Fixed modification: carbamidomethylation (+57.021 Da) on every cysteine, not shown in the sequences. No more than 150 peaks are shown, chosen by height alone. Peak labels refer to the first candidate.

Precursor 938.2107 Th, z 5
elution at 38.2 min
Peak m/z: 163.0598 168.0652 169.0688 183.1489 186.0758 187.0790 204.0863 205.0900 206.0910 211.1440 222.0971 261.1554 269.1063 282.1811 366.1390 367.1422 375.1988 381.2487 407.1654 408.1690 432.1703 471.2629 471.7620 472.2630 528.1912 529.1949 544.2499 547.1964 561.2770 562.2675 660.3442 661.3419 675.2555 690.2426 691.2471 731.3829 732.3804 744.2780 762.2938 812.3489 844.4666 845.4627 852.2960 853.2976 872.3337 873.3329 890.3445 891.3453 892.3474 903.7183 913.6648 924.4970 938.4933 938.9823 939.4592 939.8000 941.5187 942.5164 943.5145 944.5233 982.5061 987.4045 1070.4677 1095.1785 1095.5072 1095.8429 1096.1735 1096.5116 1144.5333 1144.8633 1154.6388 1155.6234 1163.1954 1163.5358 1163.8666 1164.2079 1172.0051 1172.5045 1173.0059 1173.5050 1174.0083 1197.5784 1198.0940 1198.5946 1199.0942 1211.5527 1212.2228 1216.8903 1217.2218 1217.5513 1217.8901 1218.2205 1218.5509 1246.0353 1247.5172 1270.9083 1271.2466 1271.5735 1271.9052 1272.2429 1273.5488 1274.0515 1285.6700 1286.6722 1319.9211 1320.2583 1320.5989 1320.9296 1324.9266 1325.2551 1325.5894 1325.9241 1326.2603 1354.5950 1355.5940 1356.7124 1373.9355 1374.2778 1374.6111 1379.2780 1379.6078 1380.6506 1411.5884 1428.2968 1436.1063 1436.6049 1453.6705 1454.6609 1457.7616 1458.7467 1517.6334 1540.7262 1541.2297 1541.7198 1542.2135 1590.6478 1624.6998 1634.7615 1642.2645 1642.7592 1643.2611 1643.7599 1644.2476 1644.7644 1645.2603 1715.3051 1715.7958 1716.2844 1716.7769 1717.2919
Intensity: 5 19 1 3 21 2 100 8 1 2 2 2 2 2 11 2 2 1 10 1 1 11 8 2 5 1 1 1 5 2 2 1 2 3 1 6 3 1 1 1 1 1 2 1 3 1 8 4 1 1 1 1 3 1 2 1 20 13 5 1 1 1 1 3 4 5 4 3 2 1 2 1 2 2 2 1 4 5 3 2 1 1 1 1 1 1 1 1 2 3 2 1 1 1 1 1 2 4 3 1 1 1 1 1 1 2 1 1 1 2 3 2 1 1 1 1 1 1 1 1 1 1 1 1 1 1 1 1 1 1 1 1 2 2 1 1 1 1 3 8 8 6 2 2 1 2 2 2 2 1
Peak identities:
HexNAc-2H2O oxonium: 168.0652
HexNAc-2H2O oxonium 13C: 169.0688
internal PI-CO: 183.1489
HexNAc-H2O oxonium: 186.0758
HexNAc-H2O oxonium 13C: 187.0790
HexNAc oxonium: 204.0863
HexNAc oxonium 13C: 205.0900
HexNAc oxonium 13C2: 206.0910
internal PI: 211.1440
y3: 261.1554
b2: 269.1063
internal PIA: 282.1811
HexHexNAc oxonium: 366.1390
HexHexNAc oxonium 13C: 367.1422
y4: 375.1988
internal VPIA: 381.2487
b3: 432.1703
y9²⁺: 471.2629
y9²⁺ 13C: 471.7620
y9²⁺ 13C2: 472.2630
Hex2HexNAc oxonium: 528.1912
Hex2HexNAc oxonium 13C: 529.1949
b4: 547.1964
y5: 561.2770
y6: 660.3442
y6 13C: 661.3419
b5: 675.2555
y7: 731.3829
y7 13C: 732.3804
y8: 844.4666
y8 13C: 845.4627
b7-H2O: 872.3337
b7-H2O 13C: 873.3329
b7: 890.3445
b7 13C: 891.3453
b7 13C2: 892.3474
y9: 941.5187
y9 13C: 942.5164
y9 13C2: 943.5145
y9 13C3: 944.5233
Y1³⁺: 1095.1785
Y1³⁺ 13C: 1095.5072
Y1³⁺ 13C2: 1095.8429
Y1³⁺ 13C3: 1096.1735
y11: 1154.6388
parent⁴⁺: 1172.5045
b10: 1247.5172
Y4³⁺: 1270.9083
Y4³⁺ 13C: 1271.2466
Y4³⁺ 13C2: 1271.5735
Y4³⁺ 13C3: 1271.9052
y12: 1285.6700
y12 13C: 1286.6722
Y5³⁺: 1324.9266
Y5³⁺ 13C: 1325.2551
Y5³⁺ 13C2: 1325.5894
Y5³⁺ 13C3: 1325.9241
y14: 1457.7616
Y0²⁺: 1540.7262
Y0²⁺ 13C: 1541.2297
Y0²⁺ 13C2: 1541.7198
Y0²⁺ 13C3: 1542.2135
Y1²⁺: 1642.2645
Y1²⁺ 13C: 1642.7592
Y1²⁺ 13C2: 1643.2611
Y1²⁺ 13C3: 1643.7599
Y1+Fuc²⁺: 1715.3051
Y1+Fuc²⁺ 13C: 1715.7958
Y1+Fuc²⁺ 13C2: 1716.2844
Y1+Fuc²⁺ 13C3: 1716.7769
Peptide candidates:
- MHYDQSQPPYYN(+1606.59)VTAMNVPIAVWNGGK, 90%
Modifications: an N-glycan of composition HexNAc4Hex4Fuc1 on N12
Formula: C201H304N40O84S2
Precursor error: -0.3 ppm
Explained intensity: 76%
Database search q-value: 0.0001
Measured neutral mass: 4686.017 Da
Order not fixed by the main ion series: M1-H2, S6-Q7, P8-Y10, Y11-V13, T14-A15, N17-V18, G25-K27

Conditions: Digested with trypsin. Fragmentation mode: HCD.